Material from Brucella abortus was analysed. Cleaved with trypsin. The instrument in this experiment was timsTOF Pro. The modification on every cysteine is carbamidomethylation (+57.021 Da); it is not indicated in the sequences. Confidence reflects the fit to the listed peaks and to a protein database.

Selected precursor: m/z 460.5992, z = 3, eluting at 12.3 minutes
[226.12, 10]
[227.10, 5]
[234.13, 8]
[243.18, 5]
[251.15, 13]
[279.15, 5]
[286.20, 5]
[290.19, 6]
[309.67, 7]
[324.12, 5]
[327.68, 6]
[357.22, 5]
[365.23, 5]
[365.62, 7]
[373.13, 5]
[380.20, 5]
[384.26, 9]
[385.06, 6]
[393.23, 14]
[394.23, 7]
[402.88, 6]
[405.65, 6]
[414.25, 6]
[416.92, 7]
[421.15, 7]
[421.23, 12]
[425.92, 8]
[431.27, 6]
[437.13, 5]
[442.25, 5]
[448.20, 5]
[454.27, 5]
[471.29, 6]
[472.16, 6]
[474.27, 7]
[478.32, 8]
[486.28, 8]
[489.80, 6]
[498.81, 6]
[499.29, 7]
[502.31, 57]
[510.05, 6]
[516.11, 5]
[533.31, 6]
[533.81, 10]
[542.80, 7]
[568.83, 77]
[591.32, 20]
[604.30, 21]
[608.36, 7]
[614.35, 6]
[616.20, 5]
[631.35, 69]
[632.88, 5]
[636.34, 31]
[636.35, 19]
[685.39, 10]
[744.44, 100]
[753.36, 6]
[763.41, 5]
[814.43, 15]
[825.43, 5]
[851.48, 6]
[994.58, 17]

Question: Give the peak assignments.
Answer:
mz,ion
431.27,y4
502.31,y5 +A
631.35,y6 +E
744.44,y7 +L
994.58,y9 +LH
533.31,y10^2 +A
568.83,y11^2 +A
632.88,y12^2 +K
499.29,b5
636.34,b6 +H
414.25,y4-NH3
226.12,b2-H2O
227.10,b2-NH3
309.67,b6-H2O^2
471.29,a5
251.15,internal LH
380.20,internal HLE
384.26,internal KAAL

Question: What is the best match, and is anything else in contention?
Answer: DKAALHLEAGAKR - 0.99

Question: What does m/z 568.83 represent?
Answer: The ion y11^2 accounts for m/z 568.83: the last 11 residues (AALHLEAGAKR), charge 2+.

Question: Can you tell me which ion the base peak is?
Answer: m/z 744.44 corresponds to y7, i.e. the last 7 residues (LEAGAKR), charge 1+.

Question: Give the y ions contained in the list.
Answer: y4, y5, y6, y7, y9, y10, y11 and y12.

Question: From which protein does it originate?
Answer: Glyceraldehyde-3-phosphate dehydrogenase (gap, Q57BF2), residues 106 to 118.